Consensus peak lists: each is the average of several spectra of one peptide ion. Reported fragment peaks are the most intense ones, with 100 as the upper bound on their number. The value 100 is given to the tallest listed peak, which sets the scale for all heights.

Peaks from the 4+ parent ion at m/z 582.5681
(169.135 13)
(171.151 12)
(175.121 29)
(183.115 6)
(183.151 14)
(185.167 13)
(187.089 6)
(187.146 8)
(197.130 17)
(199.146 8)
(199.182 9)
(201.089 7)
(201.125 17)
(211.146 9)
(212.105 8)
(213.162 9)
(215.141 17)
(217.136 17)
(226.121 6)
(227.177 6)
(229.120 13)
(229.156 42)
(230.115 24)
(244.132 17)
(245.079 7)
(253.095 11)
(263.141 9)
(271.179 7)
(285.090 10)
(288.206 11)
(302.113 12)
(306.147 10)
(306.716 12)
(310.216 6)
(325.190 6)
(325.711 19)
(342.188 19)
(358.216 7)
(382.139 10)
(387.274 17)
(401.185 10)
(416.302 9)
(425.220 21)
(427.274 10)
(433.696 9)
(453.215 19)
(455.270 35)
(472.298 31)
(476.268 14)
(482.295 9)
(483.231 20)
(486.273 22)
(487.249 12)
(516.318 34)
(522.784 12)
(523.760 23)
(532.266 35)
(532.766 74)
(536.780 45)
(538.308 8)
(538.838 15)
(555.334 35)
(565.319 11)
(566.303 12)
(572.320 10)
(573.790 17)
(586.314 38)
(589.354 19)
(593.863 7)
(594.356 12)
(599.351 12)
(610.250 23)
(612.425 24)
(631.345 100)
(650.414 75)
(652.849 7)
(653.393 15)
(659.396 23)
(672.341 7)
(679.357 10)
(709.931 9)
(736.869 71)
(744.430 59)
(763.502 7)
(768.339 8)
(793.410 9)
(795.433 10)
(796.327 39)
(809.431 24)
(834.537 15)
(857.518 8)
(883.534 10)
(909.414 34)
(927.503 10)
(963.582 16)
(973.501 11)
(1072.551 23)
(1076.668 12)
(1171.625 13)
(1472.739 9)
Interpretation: DHELDWLLTQLEAIPHIKR 99%
Mods: none
Molecular formula: C106H167N29O30
Calculated monoisotopic mass: 2326.2434 Da
Matched intensity: 21%
Bonds covered: 13 of 18
From protein: L-lysine 2,3-aminomutase (epmB, P39280)
Residues whose order the peaks leave open: D1-H2, L4-D5, T9-Q10, P15-H16, I17-K18
Fragment matches:
y5 650.414
b6 796.327
b7 909.414
y1 175.121
b5 610.250
y5^2 325.711
y8 963.582
y11^2 653.393
y9^2 538.838
y7 834.537
y9 1076.668
y10-NH3^2 594.356
b2 253.095
b3 382.139
y8^2 482.295
y12^2 709.931
y3 416.302
a6 768.339
y6 763.502
y10-H2O^2 593.863

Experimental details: Origin (species): Escherichia coli. The fragmentation method was HCD.